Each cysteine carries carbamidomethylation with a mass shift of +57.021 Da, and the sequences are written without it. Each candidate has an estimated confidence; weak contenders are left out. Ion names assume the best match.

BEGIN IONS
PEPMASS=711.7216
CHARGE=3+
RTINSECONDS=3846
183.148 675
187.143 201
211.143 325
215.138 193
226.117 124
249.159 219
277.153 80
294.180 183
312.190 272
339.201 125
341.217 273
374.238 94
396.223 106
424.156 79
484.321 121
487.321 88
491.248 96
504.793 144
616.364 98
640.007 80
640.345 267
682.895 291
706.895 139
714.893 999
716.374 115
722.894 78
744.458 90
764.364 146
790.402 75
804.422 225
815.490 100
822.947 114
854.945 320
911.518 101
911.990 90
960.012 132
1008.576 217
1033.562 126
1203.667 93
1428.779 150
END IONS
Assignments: no ion series assigned
Rank 1: no confident match
Observed mass: 2132.143 Da

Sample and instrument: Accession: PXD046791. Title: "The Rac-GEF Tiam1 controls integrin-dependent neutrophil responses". The origin of the sample is Mus musculus. Recorded for this sample: material: neutrophils; treatment: fMLP; bait GST-Rac1-G15A; extract: GST-Rac1-G15A pull-down, high-pH reversed-phase fractions. enzyme=trypsin. The instrument in this experiment was Orbitrap Fusion Lumos; ions were fragmented by HCD.